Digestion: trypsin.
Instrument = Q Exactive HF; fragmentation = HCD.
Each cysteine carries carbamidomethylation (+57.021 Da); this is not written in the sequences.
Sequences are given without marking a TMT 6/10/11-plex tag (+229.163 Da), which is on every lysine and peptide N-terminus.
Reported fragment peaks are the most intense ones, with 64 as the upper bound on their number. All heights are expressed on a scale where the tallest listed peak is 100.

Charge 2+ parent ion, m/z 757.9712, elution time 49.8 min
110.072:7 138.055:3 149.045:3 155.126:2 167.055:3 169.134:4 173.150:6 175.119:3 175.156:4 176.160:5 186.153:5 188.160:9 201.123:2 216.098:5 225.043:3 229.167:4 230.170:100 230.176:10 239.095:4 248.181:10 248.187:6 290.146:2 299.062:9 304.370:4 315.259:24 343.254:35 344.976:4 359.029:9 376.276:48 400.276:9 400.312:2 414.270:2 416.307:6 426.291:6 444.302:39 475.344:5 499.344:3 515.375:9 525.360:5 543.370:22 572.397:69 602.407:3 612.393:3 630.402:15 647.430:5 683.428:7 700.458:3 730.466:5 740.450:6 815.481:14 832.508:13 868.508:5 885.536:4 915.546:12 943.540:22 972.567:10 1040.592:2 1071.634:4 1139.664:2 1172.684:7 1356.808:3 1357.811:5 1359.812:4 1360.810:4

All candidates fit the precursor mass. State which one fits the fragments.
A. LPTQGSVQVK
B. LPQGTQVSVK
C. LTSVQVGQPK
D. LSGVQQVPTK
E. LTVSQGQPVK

The answer is E.

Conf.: 0.99
Assigned peaks:
201.123 → internal TV
216.098 → internal SQ
230.170 → tag ion
315.259 → a1
343.254 → b1
376.276 → y1
416.307 → a2
426.291 → b2-H2O
444.302 → b2
475.344 → y2
515.375 → a3
525.360 → b3-H2O
543.370 → b3
572.397 → y3
602.407 → a4
612.393 → b4-H2O
630.402 → b4
683.428 → y4-NH3
700.458 → y4
740.450 → b5-H2O
815.481 → b6
868.508 → y6-NH3
885.536 → y6
915.546 → a7
943.540 → b7
972.567 → y7
1040.592 → b8
1071.634 → y8
1139.664 → b9
1172.684 → y9